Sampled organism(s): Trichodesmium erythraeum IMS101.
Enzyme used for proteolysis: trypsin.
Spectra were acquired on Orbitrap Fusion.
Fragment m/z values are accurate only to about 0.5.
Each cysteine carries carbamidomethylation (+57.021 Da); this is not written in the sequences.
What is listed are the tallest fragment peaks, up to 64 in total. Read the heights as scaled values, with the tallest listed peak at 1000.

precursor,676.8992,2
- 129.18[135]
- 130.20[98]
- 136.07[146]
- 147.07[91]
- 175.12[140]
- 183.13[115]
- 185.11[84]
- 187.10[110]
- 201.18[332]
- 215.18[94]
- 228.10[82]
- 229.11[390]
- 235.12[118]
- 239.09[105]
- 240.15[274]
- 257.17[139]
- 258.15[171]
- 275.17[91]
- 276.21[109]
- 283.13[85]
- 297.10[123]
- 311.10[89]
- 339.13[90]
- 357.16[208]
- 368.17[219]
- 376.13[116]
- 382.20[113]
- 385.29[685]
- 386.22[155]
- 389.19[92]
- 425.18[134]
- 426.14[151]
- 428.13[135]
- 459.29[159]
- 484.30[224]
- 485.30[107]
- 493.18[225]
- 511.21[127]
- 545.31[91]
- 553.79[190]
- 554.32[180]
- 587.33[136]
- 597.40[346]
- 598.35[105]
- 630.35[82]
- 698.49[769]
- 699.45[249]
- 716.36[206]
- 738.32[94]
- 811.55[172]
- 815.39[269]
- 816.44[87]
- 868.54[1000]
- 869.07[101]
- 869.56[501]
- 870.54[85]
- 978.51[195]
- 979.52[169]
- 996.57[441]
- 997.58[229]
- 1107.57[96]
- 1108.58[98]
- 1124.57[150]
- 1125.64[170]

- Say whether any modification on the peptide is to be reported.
  Negative.

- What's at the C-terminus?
  That is arginine (R).

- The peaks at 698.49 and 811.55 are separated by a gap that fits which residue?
  Here the gap is 113.06, a match for leucine or isoleucine (L/I) with its residue mass of 113.08.

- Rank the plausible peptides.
  VEQQGLTLVPLR
Match probability: 0.99
Not ruled out: nothing close

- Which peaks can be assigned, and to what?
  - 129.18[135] [unknown]
- 130.20[98] [unknown]
- 136.07[146] [unknown]
- 147.07[91] [unknown]
- 175.12[140] [y1]
- 183.13[115] [unknown]
- 185.11[84] [unknown]
- 187.10[110] [unknown]
- 201.18[332] [a2]
- 215.18[94] [unknown]
- 228.10[82] [unknown]
- 229.11[390] [b2]
- 235.12[118] [unknown]
- 239.09[105] [unknown]
- 240.15[274] [unknown]
- 257.17[139] [unknown]
- 258.15[171] [unknown]
- 275.17[91] [unknown]
- 276.21[109] [unknown]
- 283.13[85] [unknown]
- 297.10[123] [unknown]
- 311.10[89] [unknown]
- 339.13[90] [b3-H2O]
- 357.16[208] [b3]
- 368.17[219] [y3-NH3]
- 376.13[116] [unknown]
- 382.20[113] [unknown]
- 385.29[685] [y3]
- 386.22[155] [y3 isotope]
- 389.19[92] [unknown]
- 425.18[134] [unknown]
- 426.14[151] [unknown]
- 428.13[135] [unknown]
- 459.29[159] [unknown]
- 484.30[224] [y4]
- 485.30[107] [unknown]
- 493.18[225] [unknown]
- 511.21[127] [unknown]
- 545.31[91] [unknown]
- 553.79[190] [unknown]
- 554.32[180] [unknown]
- 587.33[136] [unknown]
- 597.40[346] [y5]
- 598.35[105] [y5 isotope]
- 630.35[82] [unknown]
- 698.49[769] [y6]
- 699.45[249] [y6 isotope]
- 716.36[206] [unknown]
- 738.32[94] [b7-H2O]
- 811.55[172] [y7]
- 815.39[269] [unknown]
- 816.44[87] [unknown]
- 868.54[1000] [y8]
- 869.07[101] [unknown]
- 869.56[501] [unknown]
- 870.54[85] [unknown]
- 978.51[195] [unknown]
- 979.52[169] [unknown]
- 996.57[441] [y9]
- 997.58[229] [y9 isotope]
- 1107.57[96] [unknown]
- 1108.58[98] [unknown]
- 1124.57[150] [y10]
- 1125.64[170] [unknown]

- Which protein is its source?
  SsrA-binding protein (smpB, Q112L2), residues 102 to 113.